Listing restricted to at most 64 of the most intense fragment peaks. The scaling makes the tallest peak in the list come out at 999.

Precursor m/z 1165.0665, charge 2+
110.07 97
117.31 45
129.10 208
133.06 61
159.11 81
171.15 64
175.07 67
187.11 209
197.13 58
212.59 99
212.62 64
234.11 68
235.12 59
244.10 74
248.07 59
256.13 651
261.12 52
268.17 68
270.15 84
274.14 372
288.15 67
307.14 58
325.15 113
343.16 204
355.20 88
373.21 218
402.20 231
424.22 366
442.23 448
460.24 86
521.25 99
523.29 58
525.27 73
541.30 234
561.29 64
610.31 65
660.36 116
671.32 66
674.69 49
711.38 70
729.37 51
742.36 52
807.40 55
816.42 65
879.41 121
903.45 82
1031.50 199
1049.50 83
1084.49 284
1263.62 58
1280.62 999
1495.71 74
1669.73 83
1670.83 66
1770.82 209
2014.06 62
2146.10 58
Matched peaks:
- Imm-H, 110.07
- y1, 133.06
- internal SV-CO, 159.11
- b2, 175.07
- internal SV, 187.11
- internal PV, 197.13
- y2, 234.11
- internal HP, 235.12
- b3-H2O, 256.13
- internal PAT, 270.15
- b3, 274.14
- b4-H2O, 355.20
- b4, 373.21
- y4, 402.20
- b5-H2O, 442.23
- b5, 460.24
- y5-H2O, 521.25
- b6-H2O, 541.30
- y6, 610.31
- b7, 660.36
- internal PVTC(cam)NV, 671.32
- b8-H2O, 729.37
- b9-H2O, 816.42
- b10-H2O, 903.45
- b11-H2O, 1031.50
- b11, 1049.50
- y10, 1084.49
- y12, 1280.62
- y14, 1495.71
- y17, 1770.82
Proposed peptide: SSVVSVTSSSQPVTC(cam)NVAHPATN - firm, 99%
PTMs: carbamidomethylation on C15; Formula: C95H157N29O37S; Theoretical neutral mass: 2328.1016 Da; Backbone bonds with an ion: 13 of 22; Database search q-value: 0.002; Observed mass: 2328.118 Da; Peptide ends: one end was not made by the enzyme

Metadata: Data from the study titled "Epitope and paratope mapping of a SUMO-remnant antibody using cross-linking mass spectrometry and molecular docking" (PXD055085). Biological source: Oryctolagus sp. 'Rabbit_OD'. Sample conditions: material: purified SUMO-remnant antibody; treatment: cross-linked with NQTGG peptide (DSS). The peptides come from proteins digested with chymotrypsin.